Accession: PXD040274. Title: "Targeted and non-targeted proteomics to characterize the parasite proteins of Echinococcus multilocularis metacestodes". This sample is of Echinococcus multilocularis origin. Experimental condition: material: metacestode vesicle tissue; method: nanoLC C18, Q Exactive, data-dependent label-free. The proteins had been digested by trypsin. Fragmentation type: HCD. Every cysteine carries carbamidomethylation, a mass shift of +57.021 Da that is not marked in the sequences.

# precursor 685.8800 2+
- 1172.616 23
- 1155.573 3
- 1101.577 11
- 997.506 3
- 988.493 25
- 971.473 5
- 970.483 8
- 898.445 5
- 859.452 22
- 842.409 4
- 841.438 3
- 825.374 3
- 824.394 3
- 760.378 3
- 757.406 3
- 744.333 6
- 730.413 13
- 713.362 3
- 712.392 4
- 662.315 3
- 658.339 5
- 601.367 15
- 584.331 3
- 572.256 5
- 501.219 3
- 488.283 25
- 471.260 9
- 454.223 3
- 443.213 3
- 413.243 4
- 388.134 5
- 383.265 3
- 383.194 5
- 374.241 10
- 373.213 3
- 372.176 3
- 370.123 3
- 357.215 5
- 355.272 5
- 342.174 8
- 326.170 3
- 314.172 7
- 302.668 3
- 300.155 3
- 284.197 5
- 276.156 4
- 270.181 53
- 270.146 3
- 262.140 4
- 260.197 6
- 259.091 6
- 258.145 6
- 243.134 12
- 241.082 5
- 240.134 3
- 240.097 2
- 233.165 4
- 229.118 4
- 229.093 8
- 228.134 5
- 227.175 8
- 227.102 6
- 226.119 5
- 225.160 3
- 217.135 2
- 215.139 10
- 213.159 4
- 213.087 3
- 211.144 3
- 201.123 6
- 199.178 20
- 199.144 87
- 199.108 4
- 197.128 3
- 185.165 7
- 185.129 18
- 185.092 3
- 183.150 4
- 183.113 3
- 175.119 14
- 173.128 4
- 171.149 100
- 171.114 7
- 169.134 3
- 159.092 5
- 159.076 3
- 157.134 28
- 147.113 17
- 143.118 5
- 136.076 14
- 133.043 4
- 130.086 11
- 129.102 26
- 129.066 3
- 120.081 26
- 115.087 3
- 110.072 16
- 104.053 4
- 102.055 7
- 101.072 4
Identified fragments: {"E immonium": 102.055, "y1-18": 129.102, "y1-17": 130.086, "int(VA-28)": 143.118, "y1": 147.113, "int(AL-28)": 157.134, "int(VA)": 171.114, "a2": 171.149, "int(AL)": 185.129, "b2": 199.144, "int(LE-28)": 215.139, "int(IN)": 228.134, "int(NN)": 229.093, "int(EE-18)": 241.082, "int(LE)": 243.134, "int(EE)": 259.091, "y2": 260.197, "b3": 270.181, "int(VAL)": 284.197, "int(ALE)": 314.172, "int(INN)": 342.174, "a4": 355.272, "y3-17": 357.215, "int(EEE-18)": 370.123, "int(LEE)": 372.176, "y3": 374.241, "b4": 383.265, "int(EEE)": 388.134, "int(VALE)": 413.243, "int(ALEE)": 443.213, "y4-17": 471.260, "y4": 488.283, "int(LEEE)": 501.219, "y5": 601.367, "y6-18": 712.392, "y6": 730.413, "y7-18": 841.438, "y7": 859.452, "y8-18": 970.483, "y8-17": 971.473, "y8": 988.493, "y9": 1101.577, "y10": 1172.616}
Assignment: VVALEEEINNLK [secure]
Formula: C60H103N15O21 | Precursor error: +0.1 ppm | Intensity explained: 69% | Bonds covered: 10 of 11 | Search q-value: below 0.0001 | Protein: Kinesin light chain (EmuJ_000211900, A0A087W1F0) | Organism: Echinococcus multilocularis | Neutral mass: 1369.745 Da | Order not shown by the fragments: none